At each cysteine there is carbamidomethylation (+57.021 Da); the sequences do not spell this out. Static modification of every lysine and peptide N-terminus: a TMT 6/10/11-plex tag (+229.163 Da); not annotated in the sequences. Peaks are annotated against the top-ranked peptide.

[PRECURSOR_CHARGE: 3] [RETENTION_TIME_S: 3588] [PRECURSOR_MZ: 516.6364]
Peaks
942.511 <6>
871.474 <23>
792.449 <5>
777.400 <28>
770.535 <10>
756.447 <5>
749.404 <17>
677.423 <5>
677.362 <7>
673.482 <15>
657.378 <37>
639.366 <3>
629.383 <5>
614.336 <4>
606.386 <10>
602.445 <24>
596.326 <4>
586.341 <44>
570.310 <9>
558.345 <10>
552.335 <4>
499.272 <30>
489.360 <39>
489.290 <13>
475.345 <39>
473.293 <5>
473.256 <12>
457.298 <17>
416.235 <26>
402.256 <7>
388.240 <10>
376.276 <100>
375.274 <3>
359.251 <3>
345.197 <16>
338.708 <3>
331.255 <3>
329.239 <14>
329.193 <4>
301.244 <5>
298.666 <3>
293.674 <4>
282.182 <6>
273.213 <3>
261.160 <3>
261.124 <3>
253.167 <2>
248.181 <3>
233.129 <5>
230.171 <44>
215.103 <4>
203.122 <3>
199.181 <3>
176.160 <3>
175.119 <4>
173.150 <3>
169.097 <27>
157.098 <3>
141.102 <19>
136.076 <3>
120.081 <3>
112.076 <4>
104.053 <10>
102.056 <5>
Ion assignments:
mz,ion
376.276,y1
586.341,b3
230.171,intact tag
475.345,y2
657.378,b4
871.474,b6
457.298,b2
329.239,b1
104.053,immonium M
606.386,y3
558.345,a3
942.511,b7
301.244,a1
102.056,immonium E
756.447,b5
629.383,a4
677.423,y4
792.449,y5
215.103,int. VD
359.251,y1-NH3
639.366,b4-H2O
Peptide: VQEAVDAMVK - 99%
PTMs: only the fixed ones | Chemical formula: C62[13C]8H120N14[15N]2O20S | Bond coverage: 9 of 9 | From protein: Protein FAM136A (Fam136a, Q9CR98) | Location: 9-18 | Species: Mus musculus | Measured neutral mass: 1546.887 Da

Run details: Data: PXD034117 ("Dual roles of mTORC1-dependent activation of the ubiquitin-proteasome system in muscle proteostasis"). Sample organism: Mus musculus. Sample details: material: skeletal muscle. Cleavage enzyme: trypsin. The peptides were measured on Q Exactive HF.